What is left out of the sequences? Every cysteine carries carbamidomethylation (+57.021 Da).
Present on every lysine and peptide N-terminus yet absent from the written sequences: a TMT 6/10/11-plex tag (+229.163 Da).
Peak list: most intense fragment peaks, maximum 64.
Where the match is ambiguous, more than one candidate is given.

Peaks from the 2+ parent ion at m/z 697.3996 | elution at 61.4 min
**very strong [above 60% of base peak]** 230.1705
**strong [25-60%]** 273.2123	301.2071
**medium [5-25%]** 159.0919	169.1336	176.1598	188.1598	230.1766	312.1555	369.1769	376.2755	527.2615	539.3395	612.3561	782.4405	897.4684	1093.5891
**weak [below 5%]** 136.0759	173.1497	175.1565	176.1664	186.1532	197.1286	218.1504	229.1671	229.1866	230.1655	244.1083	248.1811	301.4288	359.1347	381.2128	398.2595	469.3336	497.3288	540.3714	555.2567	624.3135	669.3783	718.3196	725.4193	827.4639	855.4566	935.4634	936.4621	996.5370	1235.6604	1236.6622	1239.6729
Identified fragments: 376.2755: y1 | 539.3395: y2 | 725.4193: y3 | 782.4405: y4 | 897.4684: y5 | 996.5370: y6 | 1093.5891: y7 | 301.2071: b1 | 398.2595: b2 | 497.3288: b3 | 612.3561: b4 | 669.3783: b5 | 855.4566: b6 | 273.2123: a1 | 469.3336: a3 | 827.4639: a6 | 169.1336: int PV-CO | 197.1286: int PV | 244.1083: int GW | 312.1555: int PVD | 359.1347: int DGW | 369.1769: int PVDG | 555.2567: int PVDGW | 718.3196: int PVDGWY | 136.0759: immonium Y | 159.0919: immonium W | 230.1705: tag ion
Peptide: APVDGWYK
Estimated probability: 0.99
Competing matches: n/a
Mods: only the fixed ones; Chemical formula: C61[13C]8H102N12[15N]2O16; Bond coverage: 7 of 7; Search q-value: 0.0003; Protein match: Protein kinase C gamma type (Prkcg, P63318)

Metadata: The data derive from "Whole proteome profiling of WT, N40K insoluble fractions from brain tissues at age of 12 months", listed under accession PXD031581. The sample was taken from Mus musculus. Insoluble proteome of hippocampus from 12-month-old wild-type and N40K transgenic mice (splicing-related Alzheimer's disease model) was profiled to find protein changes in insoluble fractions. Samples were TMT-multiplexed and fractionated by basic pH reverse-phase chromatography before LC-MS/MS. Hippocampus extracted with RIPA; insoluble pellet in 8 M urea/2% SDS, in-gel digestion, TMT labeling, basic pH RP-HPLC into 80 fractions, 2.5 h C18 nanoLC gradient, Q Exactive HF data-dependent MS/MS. Sample conditions: run type: fraction series; material: hippocampus; time: 12 months of age; extract: RIPA-insoluble fraction (8 M urea, 2% SDS); tmt mix: wild type and N40K transgenic; fraction: 15. The proteins underwent trypsin digestion. Instrument: Q Exactive HF (fragmentation by HCD).